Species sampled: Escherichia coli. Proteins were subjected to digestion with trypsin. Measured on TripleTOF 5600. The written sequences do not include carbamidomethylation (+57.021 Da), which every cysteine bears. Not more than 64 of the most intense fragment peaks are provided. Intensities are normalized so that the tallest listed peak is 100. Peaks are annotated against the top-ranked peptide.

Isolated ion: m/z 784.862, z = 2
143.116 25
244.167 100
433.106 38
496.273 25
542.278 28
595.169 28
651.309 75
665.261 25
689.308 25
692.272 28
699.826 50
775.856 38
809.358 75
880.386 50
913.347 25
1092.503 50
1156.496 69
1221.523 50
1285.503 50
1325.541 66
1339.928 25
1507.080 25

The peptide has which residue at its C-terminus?
K = lysine.

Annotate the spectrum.
143.12 is a(2)+; 244.17 is y(2)+; 542.28 is b(5)+; 651.31 is y(5)+; 689.31 is b(6)+; 775.86 is precursor-H2O++; 809.36 is y(7)+; 880.39 is y(8)+; 1156.50 is y(10)+; 1221.52 is y(11)-CH4SO+; 1285.50 is y(11)+; 1325.54 is b(12)+

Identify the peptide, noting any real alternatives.
GLIEEM(ox)ASAYEDPK
Confidence: 0.99
Competing matches: nothing close